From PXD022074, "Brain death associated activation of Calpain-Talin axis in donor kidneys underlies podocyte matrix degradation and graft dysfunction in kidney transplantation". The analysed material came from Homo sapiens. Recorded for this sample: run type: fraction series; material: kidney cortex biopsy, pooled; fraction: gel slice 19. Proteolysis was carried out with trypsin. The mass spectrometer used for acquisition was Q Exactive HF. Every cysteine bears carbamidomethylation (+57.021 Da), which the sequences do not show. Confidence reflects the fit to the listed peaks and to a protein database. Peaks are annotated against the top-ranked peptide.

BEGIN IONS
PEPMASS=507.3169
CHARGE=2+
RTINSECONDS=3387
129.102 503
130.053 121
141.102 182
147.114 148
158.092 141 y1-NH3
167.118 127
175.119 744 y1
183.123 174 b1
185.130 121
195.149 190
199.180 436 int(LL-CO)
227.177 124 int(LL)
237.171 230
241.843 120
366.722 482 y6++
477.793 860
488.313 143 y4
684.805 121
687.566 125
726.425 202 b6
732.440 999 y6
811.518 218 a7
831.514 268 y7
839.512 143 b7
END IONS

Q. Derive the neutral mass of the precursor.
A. 1012.619 Da, the result of (m/z minus 1.00728) times 2.

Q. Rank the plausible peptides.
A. [Delta:H(2)C(2)]-RVPFSLLR
Chance of being right: 90%
Other contenders: n/a

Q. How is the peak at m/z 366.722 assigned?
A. m/z 366.722 is y6++: the last 6 residues (PFSLLR), charge 2+.